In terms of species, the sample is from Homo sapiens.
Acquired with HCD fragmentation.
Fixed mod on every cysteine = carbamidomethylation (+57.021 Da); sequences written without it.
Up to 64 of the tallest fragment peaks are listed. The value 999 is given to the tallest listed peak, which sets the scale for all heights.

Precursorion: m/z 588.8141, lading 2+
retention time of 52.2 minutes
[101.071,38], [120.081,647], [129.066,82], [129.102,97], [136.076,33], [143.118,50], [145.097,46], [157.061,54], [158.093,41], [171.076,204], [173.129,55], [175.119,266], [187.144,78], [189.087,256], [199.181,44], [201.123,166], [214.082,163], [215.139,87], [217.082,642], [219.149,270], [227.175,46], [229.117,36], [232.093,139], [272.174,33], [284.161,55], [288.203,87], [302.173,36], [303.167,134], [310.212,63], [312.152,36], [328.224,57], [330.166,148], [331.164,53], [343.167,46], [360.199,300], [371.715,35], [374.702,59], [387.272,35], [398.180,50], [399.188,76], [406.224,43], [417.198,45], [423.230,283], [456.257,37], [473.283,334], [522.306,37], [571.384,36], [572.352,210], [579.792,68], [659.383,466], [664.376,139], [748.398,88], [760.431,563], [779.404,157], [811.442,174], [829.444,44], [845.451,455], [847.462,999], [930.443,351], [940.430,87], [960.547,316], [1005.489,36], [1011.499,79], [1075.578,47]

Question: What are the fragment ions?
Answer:
175.12  y1+ +R
360.20  y3+ +GQ
473.28  y4+ +L
572.35  y5+ +V
659.38  y6+ +S
760.43  y7+ +T
847.46  y8+ +S
960.55  y9+ +L
1075.58  y10+ +D
217.08  b2+ +TD
330.17  b3+ +L
417.20  b4+ +S
158.09  y1-NH3+
456.26  y4-NH3+
371.72  y7-H2O++
312.15  b3-H2O+
399.19  b4-H2O+
189.09  a2+
302.17  a3+
173.13  internal LS-CO
201.12  internal LS
229.12  internal DL
101.07  Q immonium

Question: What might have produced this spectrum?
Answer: TDLSTSVLGQR - 0.99